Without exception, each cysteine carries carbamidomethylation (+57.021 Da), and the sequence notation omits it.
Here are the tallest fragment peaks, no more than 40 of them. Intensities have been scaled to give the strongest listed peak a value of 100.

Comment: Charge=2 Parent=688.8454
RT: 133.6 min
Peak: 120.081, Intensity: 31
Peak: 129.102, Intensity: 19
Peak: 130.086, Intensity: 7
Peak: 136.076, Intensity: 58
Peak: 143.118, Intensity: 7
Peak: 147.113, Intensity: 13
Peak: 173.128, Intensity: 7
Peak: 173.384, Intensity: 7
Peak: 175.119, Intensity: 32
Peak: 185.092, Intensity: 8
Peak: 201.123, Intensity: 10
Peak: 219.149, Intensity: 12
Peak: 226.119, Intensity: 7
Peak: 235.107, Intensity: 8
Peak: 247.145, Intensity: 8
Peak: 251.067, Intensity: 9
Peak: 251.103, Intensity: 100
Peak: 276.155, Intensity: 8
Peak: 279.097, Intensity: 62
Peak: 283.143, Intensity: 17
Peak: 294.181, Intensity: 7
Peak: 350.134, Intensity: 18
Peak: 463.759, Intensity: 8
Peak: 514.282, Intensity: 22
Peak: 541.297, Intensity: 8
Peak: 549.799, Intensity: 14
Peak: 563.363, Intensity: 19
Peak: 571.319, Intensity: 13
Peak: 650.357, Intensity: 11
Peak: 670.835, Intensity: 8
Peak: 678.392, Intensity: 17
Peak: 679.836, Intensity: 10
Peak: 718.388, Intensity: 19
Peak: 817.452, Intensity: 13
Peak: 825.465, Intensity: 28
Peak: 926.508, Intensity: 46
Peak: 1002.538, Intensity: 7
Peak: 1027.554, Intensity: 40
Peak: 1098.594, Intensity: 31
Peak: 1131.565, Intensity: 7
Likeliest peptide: DYATTFDFLKR (firm)
Molecular formula: C64H93N15O19 | Mass error: -0.7 ppm | Share of listed intensity explained: 70% | Bonds covered: 7 of 10 | Neutral mass: 1375.676 Da
Peak assignments:
120.081  imm. F
136.076  imm. Y
175.119  y(1)+
235.107  int YA
251.103  a(2)+
279.097  b(2)+
350.134  b(3)+
463.759  y(7)++
514.282  y(8)++
549.799  y(9)++
563.363  y(4)+
678.392  y(5)+
679.836  p-H2O++
825.465  y(6)+
926.508  y(7)+
1027.554  y(8)+
1098.594  y(9)+

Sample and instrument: Label-free metaproteomics of stool microbes from healthy volunteers and ulcerative colitis patients, run in parallel with 16S rRNA sequencing, to find proteins differing between the groups. A subset of samples was also enriched with a biotinylated fluorophosphonate probe to profile active serine hydrolases. Sample details: organism: human gut microbiota; material: fecal microbes (stool). Digestion protease: trypsin. Which instrument and fragmentation? Orbitrap Fusion and HCD.